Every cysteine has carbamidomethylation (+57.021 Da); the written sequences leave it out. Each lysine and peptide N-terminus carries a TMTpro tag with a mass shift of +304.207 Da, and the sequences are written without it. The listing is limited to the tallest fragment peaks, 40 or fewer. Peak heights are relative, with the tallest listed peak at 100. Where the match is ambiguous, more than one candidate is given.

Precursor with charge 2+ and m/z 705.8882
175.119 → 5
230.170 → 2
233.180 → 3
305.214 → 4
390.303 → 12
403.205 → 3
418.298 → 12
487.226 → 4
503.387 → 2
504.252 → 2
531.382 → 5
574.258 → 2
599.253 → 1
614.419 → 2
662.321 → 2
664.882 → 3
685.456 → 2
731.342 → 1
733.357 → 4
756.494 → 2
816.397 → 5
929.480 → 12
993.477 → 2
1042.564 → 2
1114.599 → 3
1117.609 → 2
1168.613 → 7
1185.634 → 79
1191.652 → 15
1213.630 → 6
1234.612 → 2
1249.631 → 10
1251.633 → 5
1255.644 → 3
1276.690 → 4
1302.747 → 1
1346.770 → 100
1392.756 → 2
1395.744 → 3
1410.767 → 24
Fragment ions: 175.12: y1 +R, 403.21: y4 +GGN, 504.25: y5 +T, 662.32: y7 +AS, 733.36: y8 +A, 993.48: y10 +LM[Oxidation], 418.30: b1 +I, 531.38: b2 +L, 487.23: y5-NH3, 574.26: y6-NH3, 816.40: y9-CH4SO, 929.48: y10-CH4SO, 614.42: b3-CH4SO, 685.46: b4-CH4SO, 756.49: b5-CH4SO, 390.30: a1, 503.39: a2, 1410.77: parent, 305.21: tag ion
Proposed peptide: ILM[Oxidation]AASTGGNR
Est. probability: 0.90
Mods: oxidation on M3
Formula: C52[13C]7H104N16[15N]2O19S
Matched intensity: 29%
Cleavages seen: 7 of 10
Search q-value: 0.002
From protein: Complement C3 (C3, A0A9F2KVZ1)
Residues: 1197-1207
Observed mass: 1409.762 Da

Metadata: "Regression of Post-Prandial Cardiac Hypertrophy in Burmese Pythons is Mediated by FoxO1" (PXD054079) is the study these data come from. The biological source of the sample is Python bivittatus. Experimental condition: material: heart ventricle tissue; mixed: pooled feeding timepoints (TMT multiplex). Proteolytic enzyme: trypsin. Instrument for these spectra: Q Exactive HF-X. Fragment peaks have been charge-reduced to 1+ wherever their charge could be determined.